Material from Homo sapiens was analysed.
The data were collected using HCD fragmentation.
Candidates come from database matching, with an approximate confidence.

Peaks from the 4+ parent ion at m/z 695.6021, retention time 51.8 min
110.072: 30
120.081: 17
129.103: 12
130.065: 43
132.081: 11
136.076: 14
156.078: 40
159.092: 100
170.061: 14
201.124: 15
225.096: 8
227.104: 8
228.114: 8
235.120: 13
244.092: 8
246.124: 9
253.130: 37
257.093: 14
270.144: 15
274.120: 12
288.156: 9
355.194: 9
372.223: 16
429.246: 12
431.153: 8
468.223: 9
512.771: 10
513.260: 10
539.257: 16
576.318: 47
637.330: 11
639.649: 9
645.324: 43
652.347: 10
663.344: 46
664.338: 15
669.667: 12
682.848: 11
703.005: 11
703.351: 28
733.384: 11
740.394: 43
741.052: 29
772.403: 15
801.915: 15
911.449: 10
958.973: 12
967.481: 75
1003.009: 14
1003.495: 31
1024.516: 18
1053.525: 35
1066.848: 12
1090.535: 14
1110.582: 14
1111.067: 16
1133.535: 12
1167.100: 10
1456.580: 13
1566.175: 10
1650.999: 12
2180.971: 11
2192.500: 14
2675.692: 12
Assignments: 110.072 is imm. H, 120.081 is imm. F, 156.078 is y1, 159.092 is imm. W, 201.124 is internal SL, 227.104 is internal PE, 235.120 is y2-18, 246.124 is a2, 253.130 is y2, 270.144 is internal TAP, 274.120 is b2, 288.156 is internal SSL, 468.223 is y4, 512.771 is y10^2, 539.257 is y5, 637.330 is b18^3, 645.324 is y18^3, 652.347 is y6, 733.384 is y14^2, 740.394 is y21^3, 801.915 is y15^2, 958.973 is y18-17^2, 967.481 is y18^2, 1003.009 is y19^2, 1024.516 is y10, 1053.525 is y20^2
Assignment: WSSSLLTAPSFHSPEKPGAFLAQSPH
Assignment confidence: 0.99
PTMs: none
Formula: C128H187N33O37
Theoretical neutral mass: 2778.3766 Da
Precursor mass error: +1.0 ppm
Matched intensity: 51%
Bonds covered: 14 of 25
Protein: Protein FAM90A1 (FAM90A1, Q86YD7)
Neutral mass: 2778.379 Da
Residues the ladder does not order: W1-S2, S3-L5, P9-F11, S13-K16, P17-G18, A19-F20, Q23-S24